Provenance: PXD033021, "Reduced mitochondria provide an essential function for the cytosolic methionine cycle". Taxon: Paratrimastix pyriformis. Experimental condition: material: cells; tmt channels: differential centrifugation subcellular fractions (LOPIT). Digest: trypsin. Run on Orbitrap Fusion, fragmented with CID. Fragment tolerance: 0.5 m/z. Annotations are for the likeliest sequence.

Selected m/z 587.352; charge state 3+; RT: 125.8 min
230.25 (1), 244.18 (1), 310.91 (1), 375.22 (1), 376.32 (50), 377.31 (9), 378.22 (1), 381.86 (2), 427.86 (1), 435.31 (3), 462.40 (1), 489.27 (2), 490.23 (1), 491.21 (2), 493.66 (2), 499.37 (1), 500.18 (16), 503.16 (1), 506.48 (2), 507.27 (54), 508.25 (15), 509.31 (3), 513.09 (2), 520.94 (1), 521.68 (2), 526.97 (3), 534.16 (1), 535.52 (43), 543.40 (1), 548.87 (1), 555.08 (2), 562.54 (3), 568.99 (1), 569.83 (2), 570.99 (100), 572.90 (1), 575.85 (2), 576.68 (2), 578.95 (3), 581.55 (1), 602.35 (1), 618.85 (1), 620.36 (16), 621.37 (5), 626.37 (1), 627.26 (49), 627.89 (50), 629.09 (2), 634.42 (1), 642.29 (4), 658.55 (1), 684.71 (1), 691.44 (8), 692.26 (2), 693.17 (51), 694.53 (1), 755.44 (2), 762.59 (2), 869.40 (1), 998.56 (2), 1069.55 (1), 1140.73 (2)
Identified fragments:
ion	m/z
y1	376.32
y1 iso1	377.31
b6 2+	435.31
b7 2+	500.18
y2	507.27
y2 iso1	508.25
b3	513.09
b8 2+	535.52
b9 2+	570.99
y3	620.36
y3 iso1	621.37
b10 2+	627.26
b4	642.29
y4	691.44
y4 iso1	692.26
b11 2+	693.17
Leading candidate: [TMT6plex]-VIAEINEAALMK[TMT6plex] - confident, 99%
Modifications: a TMT 6/10/11-plex tag on the N-terminus and a TMT 6/10/11-plex tag on K12 | Molecular formula: C73[13C]8H140N16[15N]2O22S | Calculated monoisotopic mass: 1759.0319 Da | Explained intensity: 78% | Cleavages seen: 8 of 11 | Species: Paratrimastix pyriformis | Neutral mass: 1759.034 Da | Residues the ladder does not order: V1-A3, I5-N6